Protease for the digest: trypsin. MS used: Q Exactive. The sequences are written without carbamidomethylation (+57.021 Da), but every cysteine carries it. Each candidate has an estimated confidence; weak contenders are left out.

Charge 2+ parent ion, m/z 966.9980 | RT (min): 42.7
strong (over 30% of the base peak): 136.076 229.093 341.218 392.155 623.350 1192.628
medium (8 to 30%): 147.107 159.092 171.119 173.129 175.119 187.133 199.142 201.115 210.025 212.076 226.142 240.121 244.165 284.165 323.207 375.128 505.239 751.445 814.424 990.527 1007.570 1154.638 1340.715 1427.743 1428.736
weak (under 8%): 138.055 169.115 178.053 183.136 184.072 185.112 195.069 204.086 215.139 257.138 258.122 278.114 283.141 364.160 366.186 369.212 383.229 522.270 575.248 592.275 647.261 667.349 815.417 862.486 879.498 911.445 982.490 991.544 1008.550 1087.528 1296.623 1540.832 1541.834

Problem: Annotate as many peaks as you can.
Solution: 244.165 = y2 +PK | 341.218 = y3 +P | 623.350 = y6 +PGQ | 751.445 = y7 +K | 879.498 = y8 +Q | 1007.570 = y9 +Q | 1154.638 = y10 +F | 1340.715 = y11 +W | 323.207 = y3-H2O | 862.486 = y8-NH3 | 990.527 = y9-NH3 | 173.129 = a2 | 283.141 = int(PGQ) | 159.092 = W immonium

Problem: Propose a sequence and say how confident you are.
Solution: ISFMNWFQQKPGQPPK
P(correct): 99%

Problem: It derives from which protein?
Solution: Ig kappa chain V-III region PC 2880/PC 1229 (P01654), residues 34 to 49 (other genes whose proteins hold it: 5).

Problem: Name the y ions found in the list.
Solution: y2, y3, y6, y7, y8, y9, y10 and y11.

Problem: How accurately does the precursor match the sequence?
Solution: m/z calculated: 966.9931. Resulting error: +5.1 ppm.